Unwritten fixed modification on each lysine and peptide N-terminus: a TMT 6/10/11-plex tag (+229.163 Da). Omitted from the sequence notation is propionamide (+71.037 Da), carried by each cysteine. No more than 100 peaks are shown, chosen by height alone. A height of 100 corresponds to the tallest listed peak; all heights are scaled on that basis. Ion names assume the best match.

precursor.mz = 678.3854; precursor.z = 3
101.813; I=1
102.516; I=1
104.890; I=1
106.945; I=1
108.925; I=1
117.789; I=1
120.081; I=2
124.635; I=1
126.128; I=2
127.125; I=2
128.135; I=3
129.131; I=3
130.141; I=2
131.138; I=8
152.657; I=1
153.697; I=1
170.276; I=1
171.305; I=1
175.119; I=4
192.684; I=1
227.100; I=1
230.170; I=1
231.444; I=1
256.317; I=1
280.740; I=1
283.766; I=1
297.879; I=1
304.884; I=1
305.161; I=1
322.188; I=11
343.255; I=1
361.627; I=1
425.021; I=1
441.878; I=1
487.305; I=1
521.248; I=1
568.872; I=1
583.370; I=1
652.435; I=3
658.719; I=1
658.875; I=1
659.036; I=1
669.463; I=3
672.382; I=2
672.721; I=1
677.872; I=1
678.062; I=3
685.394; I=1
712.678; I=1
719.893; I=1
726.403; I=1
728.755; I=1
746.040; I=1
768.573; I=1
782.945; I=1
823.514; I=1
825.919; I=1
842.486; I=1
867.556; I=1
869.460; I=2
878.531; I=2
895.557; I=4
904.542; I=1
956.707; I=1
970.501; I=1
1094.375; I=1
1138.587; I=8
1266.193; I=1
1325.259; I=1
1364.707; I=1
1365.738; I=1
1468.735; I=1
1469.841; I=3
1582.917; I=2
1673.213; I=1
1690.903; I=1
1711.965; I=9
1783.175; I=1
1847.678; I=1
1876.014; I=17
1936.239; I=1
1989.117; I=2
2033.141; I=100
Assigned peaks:
175.119 y1
322.188 y2
869.460 y7
970.501 y8
1138.587 y10
1690.903 y15
343.255 b1
669.463 b4
895.557 b6
1469.841 b12
1582.917 b13
1711.965 b14
305.161 y2-NH3
652.435 b4-NH3
878.531 b6-NH3
672.382 parent-H2O 3+
2033.141 parent
120.081 immonium F
230.170 tag ion
126.128 reporter ion
127.125 reporter ion
128.135 reporter ion
129.131 reporter ion
130.141 reporter ion
131.138 reporter ion
672.721 parent-H2O 3+ iso1
Top candidate: LVARPEPATGFTLEFR, 0.99
Chemical formula: C91[13C]4H150N23[15N]O25
Monoisotopic mass: 2032.1309 Da
Bonds covered: 9 of 15
Protein's organism: Mus musculus
Measured neutral mass: 2032.134 Da
Order taken from the database: V2-R4, P5-E6, P7-A8, G10-T12

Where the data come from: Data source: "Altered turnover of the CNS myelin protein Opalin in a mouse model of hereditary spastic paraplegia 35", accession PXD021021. The sample analysed here came from Mus musculus. The protein sample was treated with trypsin for digestion. Instrument: LTQ Orbitrap Velos. Note that fragments of known charge are reported as if singly charged.